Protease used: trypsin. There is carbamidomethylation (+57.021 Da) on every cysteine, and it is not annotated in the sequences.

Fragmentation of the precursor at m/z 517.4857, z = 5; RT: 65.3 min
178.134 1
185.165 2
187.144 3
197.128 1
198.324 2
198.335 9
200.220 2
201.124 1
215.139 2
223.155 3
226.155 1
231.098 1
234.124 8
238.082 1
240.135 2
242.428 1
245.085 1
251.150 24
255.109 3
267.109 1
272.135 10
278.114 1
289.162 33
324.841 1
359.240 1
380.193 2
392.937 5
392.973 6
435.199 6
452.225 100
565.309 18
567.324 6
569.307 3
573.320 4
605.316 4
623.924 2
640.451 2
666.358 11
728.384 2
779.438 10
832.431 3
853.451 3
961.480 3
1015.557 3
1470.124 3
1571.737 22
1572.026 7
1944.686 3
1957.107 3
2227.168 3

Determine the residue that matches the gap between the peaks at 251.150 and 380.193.
Gap 129.043: glutamate (E), residue mass 129.043.

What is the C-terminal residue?
R, arginine.

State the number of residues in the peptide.
Residue count: 20.

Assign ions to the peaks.
y2 289.162
y3 452.225
y4 565.309
y5 666.358
y6 779.438
b2 251.150
b3 380.193
b4++ 272.135
b11++ 728.384
b13++ 853.451
b13+++ 569.307
y3-NH3 435.199
a2 223.155
internal IT-CO 187.144
internal IT-H2O 197.128
internal IT 215.139
internal HE 267.109
internal YN 278.114

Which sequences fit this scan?
IHEYKRQLLNCLHVITLYNR
Probability correct: 99%

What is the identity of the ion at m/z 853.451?
Peak m/z 853.451 -> b13++: the first 13 residues (IHEYKRQLLNCLH), charge 2+.

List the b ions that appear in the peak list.
b2, b3, b4, b11 and b13.